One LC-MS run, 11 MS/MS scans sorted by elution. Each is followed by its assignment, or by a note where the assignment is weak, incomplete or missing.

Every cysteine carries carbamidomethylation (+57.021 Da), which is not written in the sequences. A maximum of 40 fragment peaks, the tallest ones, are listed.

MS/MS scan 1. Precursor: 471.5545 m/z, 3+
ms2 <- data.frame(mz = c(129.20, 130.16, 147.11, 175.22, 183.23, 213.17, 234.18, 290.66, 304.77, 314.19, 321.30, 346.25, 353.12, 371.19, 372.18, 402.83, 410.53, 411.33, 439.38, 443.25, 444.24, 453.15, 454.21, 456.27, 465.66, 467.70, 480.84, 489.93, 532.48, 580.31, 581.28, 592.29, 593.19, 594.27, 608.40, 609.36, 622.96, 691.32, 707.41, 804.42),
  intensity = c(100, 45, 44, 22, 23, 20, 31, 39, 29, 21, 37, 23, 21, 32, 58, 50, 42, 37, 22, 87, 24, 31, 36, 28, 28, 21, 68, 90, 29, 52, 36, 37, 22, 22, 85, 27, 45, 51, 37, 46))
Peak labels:
175.22 → y1
691.32 → y5
346.25 → y5(2+)
353.12 → b7-H2O(2+) or b7-NH3(2+)
410.53 → y6(2+) or b8(2+)
465.66 → prec-H2O(3+)
Leading candidate: QVGDHGKPCVCR
Assignment confidence: 0.99
Mass error: -2.3 ppm
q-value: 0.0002
Species: Homo sapiens
Neutral mass: 1411.642 Da

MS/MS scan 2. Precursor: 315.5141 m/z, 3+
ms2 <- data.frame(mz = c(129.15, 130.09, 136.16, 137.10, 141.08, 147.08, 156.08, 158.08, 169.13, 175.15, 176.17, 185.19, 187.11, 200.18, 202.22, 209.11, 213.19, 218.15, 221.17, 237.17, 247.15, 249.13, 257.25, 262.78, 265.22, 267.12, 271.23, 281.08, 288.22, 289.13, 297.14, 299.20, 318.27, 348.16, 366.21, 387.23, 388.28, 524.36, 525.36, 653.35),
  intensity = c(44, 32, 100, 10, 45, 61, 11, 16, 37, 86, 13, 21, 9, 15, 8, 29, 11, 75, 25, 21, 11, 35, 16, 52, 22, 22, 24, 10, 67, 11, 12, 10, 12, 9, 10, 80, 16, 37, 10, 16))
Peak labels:
175.15 → y1
288.22 → y2
387.23 → y3
524.36 → y4
262.78 → y4(2+)
653.35 → y5
147.08 → b2(2+)
187.11 → b4(3+)
158.08 → y1-NH3
136.16 → imm. Y
388.28 → y3+i
525.36 → y4+i
Leading candidate: KYEHVIR
Assignment confidence: 0.99
Mass error: -3.7 ppm
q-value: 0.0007
Species: Homo sapiens
Neutral mass: 943.520 Da

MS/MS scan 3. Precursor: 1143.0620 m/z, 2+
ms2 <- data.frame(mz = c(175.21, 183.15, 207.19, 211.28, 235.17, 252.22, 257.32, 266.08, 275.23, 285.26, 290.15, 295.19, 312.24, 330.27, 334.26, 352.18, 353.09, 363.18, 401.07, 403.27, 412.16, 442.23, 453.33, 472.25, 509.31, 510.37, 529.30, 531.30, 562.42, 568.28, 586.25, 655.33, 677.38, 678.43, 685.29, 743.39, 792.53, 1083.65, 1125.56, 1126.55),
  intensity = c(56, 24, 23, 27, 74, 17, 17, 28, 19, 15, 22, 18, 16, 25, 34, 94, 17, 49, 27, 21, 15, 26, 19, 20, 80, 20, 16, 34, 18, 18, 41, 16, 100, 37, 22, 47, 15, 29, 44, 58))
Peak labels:
275.23 → y2
412.16 → y3
509.31 → y4
677.38 → y6
792.53 → y7
655.33 → y11(2+)
352.18 → b3
257.32 → y2-H2O
1083.65 → y19-H2O(2+)
334.26 → b3-H2O
562.42 → b5 or y5-H2O
353.09 → b3+i
510.37 → y4+i
678.43 → y6+i
Leading candidate: TLHPLLEDGCIEDDPAPHKK
Assignment confidence: 0.90
Mass error: -2.8 ppm
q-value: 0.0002
Species: Homo sapiens
Neutral mass: 2284.109 Da

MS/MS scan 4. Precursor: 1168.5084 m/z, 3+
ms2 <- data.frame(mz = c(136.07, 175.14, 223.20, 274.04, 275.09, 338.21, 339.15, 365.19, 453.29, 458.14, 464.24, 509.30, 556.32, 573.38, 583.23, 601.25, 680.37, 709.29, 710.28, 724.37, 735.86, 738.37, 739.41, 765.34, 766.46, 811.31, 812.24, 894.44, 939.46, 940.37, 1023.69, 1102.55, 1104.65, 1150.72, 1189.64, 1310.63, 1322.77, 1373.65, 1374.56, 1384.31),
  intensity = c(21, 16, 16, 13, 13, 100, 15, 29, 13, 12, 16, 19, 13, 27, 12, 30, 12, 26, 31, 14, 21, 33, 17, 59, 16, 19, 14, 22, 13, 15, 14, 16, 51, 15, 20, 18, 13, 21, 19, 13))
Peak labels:
175.14 → y1
338.21 → y2
453.29 → y3
765.34 → y6
894.44 → y7
1310.63 → y11
365.19 → b3
464.24 → b4
601.25 → b5
738.37 → b6
583.23 → b5-H2O
223.20 → a2
710.28 → a6
136.07 → imm. Y
739.41 → b6+i
766.46 → y6+i
Leading candidate: SYNVHHPWETGHCLSEGSDSSLEEPSKDYR
Assignment confidence: 0.90
Mass error: -2.5 ppm
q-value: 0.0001
Species: Homo sapiens
Neutral mass: 3502.503 Da

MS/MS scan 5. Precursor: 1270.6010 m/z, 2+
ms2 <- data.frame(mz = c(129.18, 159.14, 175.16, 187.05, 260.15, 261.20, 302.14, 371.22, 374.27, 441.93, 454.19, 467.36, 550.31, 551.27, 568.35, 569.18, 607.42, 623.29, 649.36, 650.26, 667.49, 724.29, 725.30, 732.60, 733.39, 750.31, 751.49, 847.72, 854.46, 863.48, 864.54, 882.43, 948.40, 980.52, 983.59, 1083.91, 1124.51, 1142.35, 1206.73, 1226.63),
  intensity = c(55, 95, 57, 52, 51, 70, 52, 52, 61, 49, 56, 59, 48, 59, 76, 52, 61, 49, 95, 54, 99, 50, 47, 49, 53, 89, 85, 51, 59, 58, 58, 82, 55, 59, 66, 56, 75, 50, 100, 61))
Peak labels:
261.20 → y2
374.27 → y3
983.59 → y8
187.05 → b2
302.14 → b3
129.18 → y1-H2O
371.22 → b4-H2O
159.14 → a2
733.39 → y6 or b8
Leading candidate: SVDSTATADDTHKLDHINMNLNK
Assignment confidence: 0.90
Mass error: -3.9 ppm
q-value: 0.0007
Species: Homo sapiens
Neutral mass: 2539.187 Da

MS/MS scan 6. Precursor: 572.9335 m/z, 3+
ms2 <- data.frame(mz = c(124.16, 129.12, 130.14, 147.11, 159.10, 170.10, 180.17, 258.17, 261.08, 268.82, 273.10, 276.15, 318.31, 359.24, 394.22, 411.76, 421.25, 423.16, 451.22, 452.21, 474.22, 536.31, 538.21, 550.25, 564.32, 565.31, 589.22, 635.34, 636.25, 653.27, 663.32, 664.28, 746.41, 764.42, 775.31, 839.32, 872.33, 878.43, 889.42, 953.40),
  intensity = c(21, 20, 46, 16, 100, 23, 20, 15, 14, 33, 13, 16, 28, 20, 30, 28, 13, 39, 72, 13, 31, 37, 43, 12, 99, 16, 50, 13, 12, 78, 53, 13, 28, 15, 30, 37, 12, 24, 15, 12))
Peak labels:
147.11 → y1
261.08 → y2
318.31 → y3
129.12 → y1-H2O
Leading candidate: ENSQLDTSPPCLGGNK
Assignment confidence: 0.50
Other candidates: other 0.50
Neutral mass: 1715.779 Da

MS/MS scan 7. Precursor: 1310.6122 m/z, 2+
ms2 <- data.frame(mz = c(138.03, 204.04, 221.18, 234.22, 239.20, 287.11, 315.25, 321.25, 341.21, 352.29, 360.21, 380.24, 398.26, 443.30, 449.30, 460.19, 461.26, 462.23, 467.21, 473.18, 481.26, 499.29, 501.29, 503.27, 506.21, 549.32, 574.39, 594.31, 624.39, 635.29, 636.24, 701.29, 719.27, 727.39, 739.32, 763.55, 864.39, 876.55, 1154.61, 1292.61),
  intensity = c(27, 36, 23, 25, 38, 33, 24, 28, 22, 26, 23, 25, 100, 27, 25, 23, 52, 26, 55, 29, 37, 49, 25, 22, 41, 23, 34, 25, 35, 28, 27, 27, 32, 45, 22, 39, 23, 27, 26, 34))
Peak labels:
234.22 → y2
321.25 → y3
506.21 → y5
635.29 → y6
763.55 → y8
864.39 → y9
398.26 → b3
499.29 → b4
727.39 → b6
380.24 → b3-H2O
481.26 → b4-H2O
594.31 → b5-H2O
Leading candidate: FLHTLDWQEEKEAETGAENASSK
Assignment confidence: 0.90
Mass error: +0.4 ppm
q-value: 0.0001
Species: Homo sapiens
Neutral mass: 2619.210 Da

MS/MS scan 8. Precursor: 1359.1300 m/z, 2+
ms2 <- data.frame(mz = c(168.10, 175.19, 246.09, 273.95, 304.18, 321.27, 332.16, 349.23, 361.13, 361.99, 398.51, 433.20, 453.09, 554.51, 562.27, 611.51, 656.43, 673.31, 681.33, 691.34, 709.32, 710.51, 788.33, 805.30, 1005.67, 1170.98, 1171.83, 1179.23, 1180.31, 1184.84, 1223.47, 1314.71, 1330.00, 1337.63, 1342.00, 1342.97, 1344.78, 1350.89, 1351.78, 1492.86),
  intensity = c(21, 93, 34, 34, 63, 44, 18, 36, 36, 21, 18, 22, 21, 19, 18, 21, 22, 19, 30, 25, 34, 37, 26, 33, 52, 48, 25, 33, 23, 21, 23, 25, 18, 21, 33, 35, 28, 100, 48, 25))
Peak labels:
175.19 → y1
304.18 → y2
433.20 → y3
562.27 → y4
805.30 → y6
1179.23 → y20(2+)
273.95 → b2
361.13 → b3
709.32 → b7
673.31 → y5-H2O
246.09 → a2
681.33 → a7
691.34 → y5 or b7-H2O
788.33 → b8-H2O or y6-NH3
Leading candidate: CLSPGGHPTYRPAYLLENEEEER
Assignment confidence: 0.90
Mass error: -3.6 ppm
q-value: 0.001
Species: Homo sapiens
Neutral mass: 2716.245 Da

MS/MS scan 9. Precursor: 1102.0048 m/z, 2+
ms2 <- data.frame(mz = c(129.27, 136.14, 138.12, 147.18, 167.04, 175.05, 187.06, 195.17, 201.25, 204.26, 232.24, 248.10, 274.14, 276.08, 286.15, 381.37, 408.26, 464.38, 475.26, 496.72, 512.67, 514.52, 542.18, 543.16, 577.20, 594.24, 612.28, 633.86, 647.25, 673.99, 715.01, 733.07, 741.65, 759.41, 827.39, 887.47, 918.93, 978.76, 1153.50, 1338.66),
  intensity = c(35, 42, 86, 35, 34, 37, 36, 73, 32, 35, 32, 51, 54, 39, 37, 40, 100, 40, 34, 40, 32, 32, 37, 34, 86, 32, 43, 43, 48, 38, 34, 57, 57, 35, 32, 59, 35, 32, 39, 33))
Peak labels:
147.18 → y1
248.10 → y2
408.26 → y3
195.17 → b2
612.28 → b6
759.41 → b7
887.47 → b8
1153.50 → b10
633.86 → b11(2+)
594.24 → b6-H2O
167.04 → a2
Leading candidate: HGTNSDFQHELTDITVCTK
Assignment confidence: 0.99
Mass error: -2.8 ppm
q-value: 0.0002
Species: Homo sapiens
Neutral mass: 2201.995 Da

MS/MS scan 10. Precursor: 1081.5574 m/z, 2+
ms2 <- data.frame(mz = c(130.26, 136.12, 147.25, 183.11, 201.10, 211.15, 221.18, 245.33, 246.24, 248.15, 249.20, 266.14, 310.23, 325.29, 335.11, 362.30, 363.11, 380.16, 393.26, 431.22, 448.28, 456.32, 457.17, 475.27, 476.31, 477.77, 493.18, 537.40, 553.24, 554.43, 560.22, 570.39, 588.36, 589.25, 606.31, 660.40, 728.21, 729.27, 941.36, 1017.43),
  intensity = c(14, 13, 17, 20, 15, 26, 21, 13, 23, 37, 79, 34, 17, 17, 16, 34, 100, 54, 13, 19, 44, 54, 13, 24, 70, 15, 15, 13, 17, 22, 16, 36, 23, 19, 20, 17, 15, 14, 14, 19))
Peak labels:
147.25 → y1
246.24 → y2
456.32 → y4
570.39 → y5
266.14 → b2
380.16 → b3
493.18 → b4
606.31 → b5
248.15 → b2-H2O
249.20 → b2-NH3
363.11 → b3-NH3
475.27 → b4-H2O
476.31 → b4-NH3
588.36 → b5-H2O
660.40 → b6-NH3
457.17 → y4+i
Leading candidate: QHNILASVGEDEEGINPLVK
Assignment confidence: 0.90
Mass error: -0.6 ppm
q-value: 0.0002
Species: Homo sapiens
Neutral mass: 2161.100 Da

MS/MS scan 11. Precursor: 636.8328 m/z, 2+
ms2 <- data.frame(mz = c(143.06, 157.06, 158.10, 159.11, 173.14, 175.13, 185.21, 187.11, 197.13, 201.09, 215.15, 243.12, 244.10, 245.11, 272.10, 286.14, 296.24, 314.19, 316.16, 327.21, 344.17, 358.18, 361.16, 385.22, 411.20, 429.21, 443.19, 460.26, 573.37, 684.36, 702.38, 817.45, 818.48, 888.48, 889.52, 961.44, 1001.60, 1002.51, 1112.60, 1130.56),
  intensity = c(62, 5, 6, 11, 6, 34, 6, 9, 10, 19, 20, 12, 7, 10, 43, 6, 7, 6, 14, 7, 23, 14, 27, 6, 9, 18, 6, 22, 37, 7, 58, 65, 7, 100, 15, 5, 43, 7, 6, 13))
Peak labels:
175.13 → y1
385.22 → y3
286.14 → y5(2+)
1112.60 → y10
702.38 → b6
817.45 → b7
888.48 → b8
1001.60 → b9
157.06 → y1-H2O
158.10 → y1-NH3
361.16 → a3
272.10 → b2-H2O or y2
818.48 → b7+i
889.52 → b8+i
1002.51 → b9+i
Leading candidate: CEVTVLDALPR
Assignment confidence: 0.60
Other candidates: AEIQELAM(ox)VPR 0.20; other 0.20
Different peptides fit this precursor.
Neutral mass: 1271.651 Da

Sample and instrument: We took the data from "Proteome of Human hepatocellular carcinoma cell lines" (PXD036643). The sample was obtained from Homo sapiens. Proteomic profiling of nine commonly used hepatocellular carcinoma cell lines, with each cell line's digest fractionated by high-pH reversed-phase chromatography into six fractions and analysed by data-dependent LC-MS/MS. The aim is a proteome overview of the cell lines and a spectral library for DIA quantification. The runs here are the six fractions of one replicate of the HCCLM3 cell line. Proteins were cut into peptides with trypsin. Run on Q Exactive HF, fragmented with HCD. Low-resolution MS/MS; allow 0.5 m/z on fragment masses.